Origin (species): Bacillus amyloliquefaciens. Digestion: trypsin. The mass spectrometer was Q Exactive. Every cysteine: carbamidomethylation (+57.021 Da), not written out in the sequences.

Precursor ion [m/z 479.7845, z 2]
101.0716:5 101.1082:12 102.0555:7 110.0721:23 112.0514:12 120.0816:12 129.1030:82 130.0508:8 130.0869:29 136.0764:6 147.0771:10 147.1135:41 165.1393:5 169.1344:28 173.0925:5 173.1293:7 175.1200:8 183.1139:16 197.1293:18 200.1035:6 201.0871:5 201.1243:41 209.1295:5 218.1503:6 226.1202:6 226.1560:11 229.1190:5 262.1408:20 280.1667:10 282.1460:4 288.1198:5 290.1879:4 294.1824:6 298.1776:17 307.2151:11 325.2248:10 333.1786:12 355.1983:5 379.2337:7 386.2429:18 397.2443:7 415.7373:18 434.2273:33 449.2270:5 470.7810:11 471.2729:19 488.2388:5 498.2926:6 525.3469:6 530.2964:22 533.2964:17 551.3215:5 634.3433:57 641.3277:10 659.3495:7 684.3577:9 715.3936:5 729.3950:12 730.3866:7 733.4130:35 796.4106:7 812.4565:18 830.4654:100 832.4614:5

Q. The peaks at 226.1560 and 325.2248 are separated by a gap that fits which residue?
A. With a residue mass of 99.0684, valine (V) matches the gap of 99.0688.

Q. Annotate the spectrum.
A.
147.1135 → y1
262.1408 → y2
333.1786 → y3
434.2273 → y4
533.2964 → y5
634.3433 → y6
733.4130 → y7
830.4654 → y8
415.7373 → y8(2+)
226.1560 → b2
325.2248 → b3
525.3469 → b5
812.4565 → b8
129.1030 → y1-18
130.0869 → y1-17
209.1295 → b2-17
307.2151 → b3-18
101.1082 → a1
470.7810 → parent-18(2+)
471.2729 → parent-17(2+)
169.1344 → internal-PV-28
173.0925 → internal-TA
173.1293 → internal-VT-28
183.1139 → internal-VT-18
197.1293 → internal-PV
201.1243 → internal-VT
280.1667 → internal-PVT-18
288.1198 → internal-TAD
298.1776 → internal-PVT
397.2443 → internal-PVTV
498.2926 → internal-PVTVT

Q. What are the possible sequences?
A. KPVTVTADK
Assignment confidence: probable, 90%

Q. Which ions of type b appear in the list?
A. b2, b3, b5 and b8.